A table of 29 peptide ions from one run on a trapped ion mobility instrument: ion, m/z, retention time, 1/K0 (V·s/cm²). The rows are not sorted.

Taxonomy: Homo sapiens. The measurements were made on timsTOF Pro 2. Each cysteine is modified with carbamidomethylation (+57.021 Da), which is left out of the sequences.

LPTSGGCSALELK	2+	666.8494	56.1	1.003
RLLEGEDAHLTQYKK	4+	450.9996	37.8	0.766
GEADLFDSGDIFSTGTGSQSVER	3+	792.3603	82.6	1.054
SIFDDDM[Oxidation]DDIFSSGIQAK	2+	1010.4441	83.8	1.190
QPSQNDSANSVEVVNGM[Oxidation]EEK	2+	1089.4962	40.6	1.193
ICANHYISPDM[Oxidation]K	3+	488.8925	36.2	0.811
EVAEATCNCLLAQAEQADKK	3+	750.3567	60.1	1.020
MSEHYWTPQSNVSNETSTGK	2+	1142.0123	48.8	1.253
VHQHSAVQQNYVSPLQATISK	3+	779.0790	52.4	0.965
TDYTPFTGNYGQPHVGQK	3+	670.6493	56.4	0.913
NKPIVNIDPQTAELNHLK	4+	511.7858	59.6	0.874
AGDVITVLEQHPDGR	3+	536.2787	60.4	0.870
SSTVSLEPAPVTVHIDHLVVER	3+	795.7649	74.0	0.980
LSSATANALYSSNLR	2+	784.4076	57.5	1.073
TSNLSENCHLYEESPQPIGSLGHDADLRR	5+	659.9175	59.5	0.973
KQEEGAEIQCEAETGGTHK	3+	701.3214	28.9	0.941
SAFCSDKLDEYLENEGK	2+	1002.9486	65.6	1.169
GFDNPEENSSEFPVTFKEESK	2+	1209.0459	66.2	1.296
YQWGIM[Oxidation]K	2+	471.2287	48.6	0.826
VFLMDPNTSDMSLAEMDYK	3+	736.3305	88.4	0.996
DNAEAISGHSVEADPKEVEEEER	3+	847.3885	49.6	1.014
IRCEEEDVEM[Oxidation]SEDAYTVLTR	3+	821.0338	62.0	0.959
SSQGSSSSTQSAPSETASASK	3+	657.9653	26.8	0.923
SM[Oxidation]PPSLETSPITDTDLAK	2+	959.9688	67.4	1.159
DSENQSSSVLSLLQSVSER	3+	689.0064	94.0	0.951
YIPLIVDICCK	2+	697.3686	83.2	1.004
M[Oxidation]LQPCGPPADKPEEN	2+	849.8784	39.7	1.083
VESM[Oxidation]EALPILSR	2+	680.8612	64.6	0.994
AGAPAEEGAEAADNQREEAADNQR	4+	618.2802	33.9	0.888